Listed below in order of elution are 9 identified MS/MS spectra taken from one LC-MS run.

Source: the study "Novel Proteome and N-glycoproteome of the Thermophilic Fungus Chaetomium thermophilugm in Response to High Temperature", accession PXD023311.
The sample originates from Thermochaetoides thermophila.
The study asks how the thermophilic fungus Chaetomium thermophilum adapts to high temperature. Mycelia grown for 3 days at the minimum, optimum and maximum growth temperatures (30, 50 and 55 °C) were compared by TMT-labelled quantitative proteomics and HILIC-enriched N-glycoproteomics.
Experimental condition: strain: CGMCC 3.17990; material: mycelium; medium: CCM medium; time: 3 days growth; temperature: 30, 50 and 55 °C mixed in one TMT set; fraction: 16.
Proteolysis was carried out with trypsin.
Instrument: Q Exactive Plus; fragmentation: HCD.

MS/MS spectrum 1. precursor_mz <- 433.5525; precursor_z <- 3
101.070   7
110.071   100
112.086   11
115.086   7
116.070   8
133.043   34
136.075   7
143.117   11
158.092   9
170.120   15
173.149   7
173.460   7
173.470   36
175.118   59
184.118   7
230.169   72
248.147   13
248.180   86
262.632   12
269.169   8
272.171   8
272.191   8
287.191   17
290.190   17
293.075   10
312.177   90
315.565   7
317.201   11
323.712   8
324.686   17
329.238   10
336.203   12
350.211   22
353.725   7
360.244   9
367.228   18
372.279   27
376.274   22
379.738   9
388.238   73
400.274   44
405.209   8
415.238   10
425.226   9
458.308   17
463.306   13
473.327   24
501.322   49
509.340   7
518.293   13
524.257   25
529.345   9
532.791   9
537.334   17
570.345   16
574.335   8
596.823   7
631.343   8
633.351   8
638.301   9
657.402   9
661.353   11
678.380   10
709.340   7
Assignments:
ion	m/z
y1+ +R	175.118
y2+ +H	312.177
y4+ +PD	524.257
y4++	262.632
y5+ +N	638.301
b1+ +[TMT6plex]-S	317.201
b2+ +A	388.238
b3+ +L	501.322
b4+ +C[Carbamidomethyl]	661.353
y1-NH3+	158.092
a2+	360.244
a3+	473.327
imm H	110.071
imm R-NH3	112.086
imm C(cam)	133.043
cleaved tag	230.169
Call: [TMT6plex]-SALC[Carbamidomethyl]NPDHR
Posterior probability: 99%
Other contenders: nothing close
Calculated mass: 1297.6400 Da; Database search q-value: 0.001; Protein's organism: Chaetomium thermophilum

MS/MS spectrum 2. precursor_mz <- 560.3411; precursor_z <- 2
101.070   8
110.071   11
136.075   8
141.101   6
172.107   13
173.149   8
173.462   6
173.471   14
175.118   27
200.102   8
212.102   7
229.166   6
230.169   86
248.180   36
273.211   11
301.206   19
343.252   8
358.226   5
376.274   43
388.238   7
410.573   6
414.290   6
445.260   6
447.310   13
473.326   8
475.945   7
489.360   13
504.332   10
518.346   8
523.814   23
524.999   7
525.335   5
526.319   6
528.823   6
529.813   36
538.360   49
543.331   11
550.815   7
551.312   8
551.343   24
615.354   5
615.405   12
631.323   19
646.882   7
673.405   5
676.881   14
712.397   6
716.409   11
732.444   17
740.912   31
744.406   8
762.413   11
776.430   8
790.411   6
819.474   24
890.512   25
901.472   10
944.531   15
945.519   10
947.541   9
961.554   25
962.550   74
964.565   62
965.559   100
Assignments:
ion	m/z
y1+ +K[TMT6plex]	376.274
y2+ +L	489.360
y5+ +GGE	732.444
y6+ +S	819.474
b1+ +[TMT6plex]-A	301.206
b2+ +S	388.238
b3+ +G	445.260
b5+ +GE	631.323
b6+ +L	744.406
a1+	273.211
a6+	716.409
cleaved tag	230.169
Call: [TMT6plex]-ASGGELK[TMT6plex]
Posterior probability: 95%
Other contenders: nothing close
Calculated mass: 1118.6701 Da; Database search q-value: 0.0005; Protein's organism: Chaetomium thermophilum

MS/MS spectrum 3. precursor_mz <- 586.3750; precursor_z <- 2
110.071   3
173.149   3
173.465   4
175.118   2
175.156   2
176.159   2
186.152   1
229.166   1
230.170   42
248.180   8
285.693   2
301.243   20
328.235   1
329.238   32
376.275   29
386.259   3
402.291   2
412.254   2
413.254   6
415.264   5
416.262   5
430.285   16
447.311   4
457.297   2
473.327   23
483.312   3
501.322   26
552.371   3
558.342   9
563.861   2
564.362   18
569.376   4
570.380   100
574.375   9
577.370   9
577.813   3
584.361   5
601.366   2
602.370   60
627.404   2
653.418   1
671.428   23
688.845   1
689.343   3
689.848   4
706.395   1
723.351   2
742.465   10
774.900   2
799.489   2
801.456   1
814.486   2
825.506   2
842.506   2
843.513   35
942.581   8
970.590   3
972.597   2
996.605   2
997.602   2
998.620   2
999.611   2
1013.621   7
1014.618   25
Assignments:
ion	m/z
y1+ +K[TMT6plex]	376.275
y2+ +P	473.327
y3+ +P	570.380
y4+ +T	671.428
y5+ +A	742.465
y6+ +T	843.513
b1+ +[TMT6plex]-V	329.238
b2+ +T	430.285
b3+ +A	501.322
b4+ +T	602.370
y3-H2O+	552.371
y4-H2O+	653.418
y6-H2O+	825.506
y6-H2O++	413.254
b3-H2O+	483.312
b4-H2O+	584.361
a1+	301.243
a2+	402.291
a4+	574.375
precursor-H2O++	577.370
cleaved tag	230.170
Call: [TMT6plex]-VTATPPK[TMT6plex]
Posterior probability: 99%
Other contenders: nothing close
Calculated mass: 1170.7378 Da; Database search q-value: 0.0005; Protein's organism: Chaetomium thermophilum

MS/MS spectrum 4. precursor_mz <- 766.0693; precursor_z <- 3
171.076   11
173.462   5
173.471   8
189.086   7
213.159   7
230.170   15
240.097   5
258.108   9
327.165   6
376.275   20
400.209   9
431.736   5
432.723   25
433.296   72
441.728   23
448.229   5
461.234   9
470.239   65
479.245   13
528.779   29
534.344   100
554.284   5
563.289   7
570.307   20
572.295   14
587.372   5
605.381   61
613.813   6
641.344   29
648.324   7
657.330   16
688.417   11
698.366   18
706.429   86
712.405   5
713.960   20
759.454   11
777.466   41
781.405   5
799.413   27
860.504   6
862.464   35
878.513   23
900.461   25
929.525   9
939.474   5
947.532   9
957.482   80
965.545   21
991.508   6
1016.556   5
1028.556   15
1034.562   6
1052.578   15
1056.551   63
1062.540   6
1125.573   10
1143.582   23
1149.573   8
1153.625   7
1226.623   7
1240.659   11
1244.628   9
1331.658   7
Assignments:
ion	m/z
y1+ +K[TMT6plex]	376.275
y2+ +G	433.296
y3+ +T	534.344
y4+ +A	605.381
y5+ +T	706.429
y6+ +A	777.466
y7+ +T	878.513
y8+ +S	965.545
y9+ +S	1052.578
y10+ +T	1153.625
y11+ +S	1240.659
b4+	570.307
b5+ +A	641.344
b6+ +G	698.366
b7+ +T	799.413
b8+ +T	900.461
b9+ +G	957.482
b10+ +V	1056.551
b11+ +S	1143.582
b12+ +T	1244.628
b13+ +S	1331.658
y4-H2O+	587.372
y5-H2O+	688.417
y6-H2O+	759.454
y7-H2O+	860.504
y8-H2O+	947.532
y9-H2O+	1034.562
b7-H2O+	781.405
b9-H2O+	939.474
b11-H2O+	1125.573
b12-H2O+	1226.623
a10+	1028.556
internal-ST-H2O	171.076
internal-ST	189.086
cleaved tag	230.170
Call: [TMT6plex]-DGPAAGTTGVSTSSTATATGK[TMT6plex]
Posterior probability: 99%
Other contenders: nothing close
Calculated mass: 2295.1960 Da; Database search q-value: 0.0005; Protein's organism: Chaetomium thermophilum

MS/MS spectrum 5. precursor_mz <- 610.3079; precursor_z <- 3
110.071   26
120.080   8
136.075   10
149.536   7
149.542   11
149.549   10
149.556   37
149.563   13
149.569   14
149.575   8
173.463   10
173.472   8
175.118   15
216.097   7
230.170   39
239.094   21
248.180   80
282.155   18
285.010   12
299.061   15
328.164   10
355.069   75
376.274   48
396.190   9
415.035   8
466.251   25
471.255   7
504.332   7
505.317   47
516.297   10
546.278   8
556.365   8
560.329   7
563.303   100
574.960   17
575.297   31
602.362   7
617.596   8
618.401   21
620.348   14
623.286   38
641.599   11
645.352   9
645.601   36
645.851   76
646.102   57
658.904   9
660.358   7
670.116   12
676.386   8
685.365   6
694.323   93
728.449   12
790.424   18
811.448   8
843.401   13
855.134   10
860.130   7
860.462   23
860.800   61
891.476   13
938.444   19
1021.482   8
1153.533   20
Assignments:
ion	m/z
y1+ +R	175.118
y4+ +PHG	466.251
y5+ +P	563.303
y5++	282.155
y6+ +I	676.386
y7+ +N	790.424
y8+ +T	891.476
b3+ +[TMT6plex]-DYD	623.286
b4+ +A	694.323
b6+ +PF	938.444
b8+ +TN	1153.533
y5-NH3+	546.278
b7-H2O+	1021.482
imm H	110.071
imm F	120.080
imm Y	136.075
cleaved tag	230.170
Call: [TMT6plex]-DYDAPFTNIPPHGR
Posterior probability: 99%
Other contenders: nothing close
Calculated mass: 1827.9107 Da; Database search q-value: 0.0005; Protein's organism: Chaetomium thermophilum

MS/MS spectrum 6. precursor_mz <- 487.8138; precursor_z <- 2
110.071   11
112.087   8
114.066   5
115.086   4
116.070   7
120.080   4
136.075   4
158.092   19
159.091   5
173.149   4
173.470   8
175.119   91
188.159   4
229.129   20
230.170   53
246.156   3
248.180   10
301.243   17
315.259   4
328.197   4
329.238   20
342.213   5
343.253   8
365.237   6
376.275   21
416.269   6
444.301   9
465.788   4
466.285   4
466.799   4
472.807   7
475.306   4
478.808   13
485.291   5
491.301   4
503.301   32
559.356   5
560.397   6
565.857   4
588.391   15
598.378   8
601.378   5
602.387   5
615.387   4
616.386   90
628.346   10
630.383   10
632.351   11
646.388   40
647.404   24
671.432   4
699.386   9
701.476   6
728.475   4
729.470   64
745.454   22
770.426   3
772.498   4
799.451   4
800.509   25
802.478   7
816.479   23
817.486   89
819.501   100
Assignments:
ion	m/z
y1+ +R	175.119
y2+ +A	246.156
y5+ +SLL	559.356
y6+ +S	646.388
b1+ +[TMT6plex]-V	329.238
b2+ +S	416.269
b3+ +S	503.301
b4+ +L	616.386
b5+ +L	729.470
b6+ +A	800.509
y1-NH3+	158.092
y2-NH3+	229.129
y3-NH3+	342.213
b3-H2O+	485.291
b4-H2O+	598.378
a1+	301.243
a3+	475.306
a4+	588.391
a5+	701.476
precursor-H2O++	478.808
imm R-NH3	112.087
cleaved tag	230.170
Call: [TMT6plex]-VSSLLAR
Posterior probability: 99%
Other contenders: nothing close
Calculated mass: 973.6123 Da; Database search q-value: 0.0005

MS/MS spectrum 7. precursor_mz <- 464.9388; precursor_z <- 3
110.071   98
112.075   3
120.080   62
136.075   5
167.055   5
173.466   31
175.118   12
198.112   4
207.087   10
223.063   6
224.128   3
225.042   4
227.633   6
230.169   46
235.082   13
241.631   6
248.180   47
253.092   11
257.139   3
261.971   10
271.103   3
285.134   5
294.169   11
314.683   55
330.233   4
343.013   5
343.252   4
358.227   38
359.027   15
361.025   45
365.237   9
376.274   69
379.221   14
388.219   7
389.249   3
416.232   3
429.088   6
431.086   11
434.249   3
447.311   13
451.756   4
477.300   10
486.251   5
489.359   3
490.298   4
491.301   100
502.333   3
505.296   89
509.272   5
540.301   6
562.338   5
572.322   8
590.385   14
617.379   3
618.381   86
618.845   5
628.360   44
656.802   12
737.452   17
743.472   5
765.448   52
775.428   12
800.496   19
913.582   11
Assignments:
ion	m/z
y1+ +K[TMT6plex]	376.274
y2+ +D	491.301
y3+ +H	628.360
y3++	314.683
y4+ +F	775.428
y4++	388.219
b1+ +[TMT6plex]-Q	358.227
b2+ +F	505.296
b3+ +L	618.381
b4+ +F	765.448
b5++ +H	451.756
b6++ +D	509.272
a1+	330.233
a2+	477.300
a3+	590.385
a4+	737.452
internal-HD	253.092
internal-FH-CO	257.139
internal-FH	285.134
imm H	110.071
imm F	120.080
cleaved tag	230.169
Call: [TMT6plex]-QFLFHDK[TMT6plex]
Posterior probability: 99%
Other contenders: nothing close
Calculated mass: 1391.7967 Da; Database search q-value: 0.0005; Protein's organism: Chaetomium thermophilum

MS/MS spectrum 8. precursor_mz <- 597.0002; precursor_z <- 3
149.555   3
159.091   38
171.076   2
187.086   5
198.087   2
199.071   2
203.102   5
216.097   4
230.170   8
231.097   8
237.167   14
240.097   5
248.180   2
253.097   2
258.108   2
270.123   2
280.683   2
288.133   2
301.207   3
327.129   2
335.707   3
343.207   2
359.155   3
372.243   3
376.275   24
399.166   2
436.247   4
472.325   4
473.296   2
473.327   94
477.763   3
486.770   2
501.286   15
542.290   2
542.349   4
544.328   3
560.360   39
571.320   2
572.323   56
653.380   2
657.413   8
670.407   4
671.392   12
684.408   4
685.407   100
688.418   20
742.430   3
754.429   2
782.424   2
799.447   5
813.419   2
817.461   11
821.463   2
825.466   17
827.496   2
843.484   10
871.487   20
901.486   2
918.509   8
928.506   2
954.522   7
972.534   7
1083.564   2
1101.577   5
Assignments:
ion	m/z
y1+ +K[TMT6plex]	376.275
y2+ +P	473.327
y2++	237.167
y3+ +S	560.360
y3++	280.683
y4+ +Q	688.418
y5+ +E	817.461
y6+ +T	918.509
b1+ +[TMT6plex]-A	301.207
b2+ +A	372.243
b3+ +E	501.286
b4+ +A	572.323
b5+ +L	685.407
b6+ +W	871.487
b7+ +T	972.534
b8+ +E	1101.577
y3-H2O+	542.349
y4-H2O+	670.407
y4-NH3+	671.392
y4-H2O++	335.707
y5-H2O+	799.447
y6-NH3+	901.486
b7-H2O+	954.522
b8-H2O+	1083.564
a3+	473.296
a4+	544.328
a5+	657.413
internal-QS-H2O	198.087
internal-TE-CO	203.102
internal-QS	216.097
internal-TE	231.097
internal-EQ-H2O	240.097
internal-EQ	258.108
internal-WT-H2O	270.123
internal-WT	288.133
internal-TEQ	359.155
imm W	159.091
cleaved tag	230.170
Call: [TMT6plex]-AAEALWTEQSPK[TMT6plex]
Posterior probability: 99%
Other contenders: nothing close
Calculated mass: 1787.9823 Da; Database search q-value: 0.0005; Protein's organism: Chaetomium thermophilum

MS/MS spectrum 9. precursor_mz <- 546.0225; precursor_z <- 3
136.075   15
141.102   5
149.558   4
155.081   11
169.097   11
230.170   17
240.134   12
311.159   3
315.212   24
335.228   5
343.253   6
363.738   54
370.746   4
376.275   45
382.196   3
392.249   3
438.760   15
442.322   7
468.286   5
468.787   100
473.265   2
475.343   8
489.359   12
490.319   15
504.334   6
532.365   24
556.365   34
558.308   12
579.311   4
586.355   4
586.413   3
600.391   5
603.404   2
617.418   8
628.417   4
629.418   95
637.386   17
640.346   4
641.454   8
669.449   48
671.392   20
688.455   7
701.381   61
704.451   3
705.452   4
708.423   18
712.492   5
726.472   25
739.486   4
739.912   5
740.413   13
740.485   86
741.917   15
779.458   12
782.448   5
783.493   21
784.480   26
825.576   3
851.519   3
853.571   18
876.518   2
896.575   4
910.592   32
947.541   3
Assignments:
ion	m/z
y1+ +K[TMT6plex]	376.275
y2+ +V	475.343
y3+ +G	532.365
y4+ +P	629.418
y4++	315.212
y5+ +P	726.472
y5++	363.738
y6+ +G	783.493
y6++	392.249
y7+ +I	896.575
b1+ +[TMT6plex]-L	343.253
b2+ +V	442.322
b3+ +N	556.365
b4+ +L	669.449
b5+ +A	740.485
b6+ +I	853.571
b7+ +G	910.592
a4+	641.454
a5+	712.492
a6+	825.576
internal-GP	155.081
cleaved tag	230.170
Call: [TMT6plex]-LVNLAIGPPGVK[TMT6plex]
Posterior probability: 99%
Other contenders: nothing close
Calculated mass: 1635.0489 Da; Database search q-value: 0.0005; Protein's organism: Chaetomium thermophilum